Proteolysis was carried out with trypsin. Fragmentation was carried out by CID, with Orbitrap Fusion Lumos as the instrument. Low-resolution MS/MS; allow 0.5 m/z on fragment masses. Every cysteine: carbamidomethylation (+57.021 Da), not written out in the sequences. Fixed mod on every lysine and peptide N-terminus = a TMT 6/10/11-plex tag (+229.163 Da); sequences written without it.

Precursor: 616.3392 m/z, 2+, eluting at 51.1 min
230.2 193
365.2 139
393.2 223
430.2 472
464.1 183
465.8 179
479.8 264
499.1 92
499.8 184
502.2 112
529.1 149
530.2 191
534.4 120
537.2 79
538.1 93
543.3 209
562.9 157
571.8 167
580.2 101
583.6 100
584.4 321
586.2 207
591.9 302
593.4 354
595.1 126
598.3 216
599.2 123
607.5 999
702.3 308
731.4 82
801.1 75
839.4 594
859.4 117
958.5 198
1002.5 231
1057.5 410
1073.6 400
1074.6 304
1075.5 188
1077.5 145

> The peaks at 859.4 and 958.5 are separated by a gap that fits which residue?
Here the gap is 99.1, a match for valine (V) with its residue mass of 99.1.

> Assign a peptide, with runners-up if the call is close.
* YHSNQVVR (0.99)

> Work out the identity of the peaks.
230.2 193 ?
365.2 139 a1
393.2 223 b1
430.2 472 b5^2
464.1 183 ?
465.8 179 ?
479.8 264 b6^2
499.1 92 ?
499.8 184 ?
502.2 112 a2
529.1 149 ?
530.2 191 b2
534.4 120 ?
537.2 79 ?
538.1 93 ?
543.3 209 ?
562.9 157 ?
571.8 167 ?
580.2 101 ?
583.6 100 ?
584.4 321 ?
586.2 207 ?
591.9 302 ?
593.4 354 ?
595.1 126 ?
598.3 216 ?
599.2 123 ?
607.5 999 precursor-18^2
702.3 308 y6
731.4 82 b4
801.1 75 ?
839.4 594 y7
859.4 117 b5
958.5 198 b6
1002.5 231 ?
1057.5 410 b7
1073.6 400 ?
1074.6 304 ?
1075.5 188 ?
1077.5 145 ?

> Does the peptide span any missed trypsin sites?
No.

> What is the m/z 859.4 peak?
You are looking at b5 at m/z 859.4, which corresponds to the first 5 residues (YHSNQ), charge 1+.

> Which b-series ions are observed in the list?
b1, b2, b4, b5, b6 and b7.